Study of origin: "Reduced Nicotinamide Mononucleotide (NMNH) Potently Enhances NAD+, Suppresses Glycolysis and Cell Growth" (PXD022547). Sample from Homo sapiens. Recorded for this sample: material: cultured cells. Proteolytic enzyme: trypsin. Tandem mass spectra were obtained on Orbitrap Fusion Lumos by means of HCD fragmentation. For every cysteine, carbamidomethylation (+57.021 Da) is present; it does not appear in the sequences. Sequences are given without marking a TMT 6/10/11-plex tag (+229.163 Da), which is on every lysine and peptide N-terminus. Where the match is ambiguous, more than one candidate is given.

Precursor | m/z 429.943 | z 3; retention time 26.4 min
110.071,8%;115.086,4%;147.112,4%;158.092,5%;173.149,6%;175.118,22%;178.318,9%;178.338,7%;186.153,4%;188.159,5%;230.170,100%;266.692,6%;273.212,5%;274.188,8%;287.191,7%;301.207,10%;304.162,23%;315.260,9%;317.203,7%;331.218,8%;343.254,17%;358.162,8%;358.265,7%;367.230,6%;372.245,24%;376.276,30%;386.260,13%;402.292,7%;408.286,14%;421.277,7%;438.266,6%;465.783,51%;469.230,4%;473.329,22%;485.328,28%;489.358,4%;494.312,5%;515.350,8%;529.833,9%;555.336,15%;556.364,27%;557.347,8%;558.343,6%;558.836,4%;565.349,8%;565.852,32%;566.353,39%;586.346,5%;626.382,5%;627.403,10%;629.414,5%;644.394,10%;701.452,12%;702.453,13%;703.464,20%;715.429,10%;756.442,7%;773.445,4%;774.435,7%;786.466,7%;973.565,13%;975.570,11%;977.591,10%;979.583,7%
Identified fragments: y1 +K (376.276), y2^2 +R (266.692), y3^2 +E (331.218), y7^2 (494.312), b1 +A (301.207), b2 +A (372.245), b3 +L (485.328), b4 +A (556.364), b5 +A (627.403), b6 +E (756.442), y1-H2O (358.265), y2-NH3 (515.350), y3-NH3 (644.394), y4-NH3 (715.429), y5-NH3 (786.466), a1 (273.212), tag ion (230.170)
Peptide candidates:
#1 AALAAERK 0.99
Chemical formula: C51[13C]8H104N14[15N]2O15 | Bond coverage: 7 of 7 | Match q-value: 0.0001 | Observed mass: 1286.807 Da